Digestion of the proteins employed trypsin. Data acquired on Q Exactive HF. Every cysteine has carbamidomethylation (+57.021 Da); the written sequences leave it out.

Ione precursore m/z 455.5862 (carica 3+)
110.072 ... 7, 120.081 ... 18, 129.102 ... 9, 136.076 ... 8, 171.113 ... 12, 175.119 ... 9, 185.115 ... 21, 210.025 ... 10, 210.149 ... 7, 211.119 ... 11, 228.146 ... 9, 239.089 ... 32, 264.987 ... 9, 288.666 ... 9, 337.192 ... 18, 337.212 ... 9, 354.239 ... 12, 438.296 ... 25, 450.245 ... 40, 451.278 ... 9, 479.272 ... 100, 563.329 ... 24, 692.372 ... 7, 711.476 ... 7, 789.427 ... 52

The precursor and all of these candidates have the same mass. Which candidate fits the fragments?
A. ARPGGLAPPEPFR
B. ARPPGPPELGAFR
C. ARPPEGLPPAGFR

Chosen: B (ARPPGPPELGAFR). Ion matches (b and y): 2 for A, 9 for B and 3 for C.

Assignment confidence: high, 99%
Ions assigned: imm F (120.081), internal LG (171.113), y1+ (175.119), b2-NH3+ (211.119), b2+ (228.146), b6++ (288.666), b7++ (337.192), y4+ (450.245), a5+ (451.278), b5+ (479.272), y5+ (563.329), y6+ (692.372), y7+ (789.427)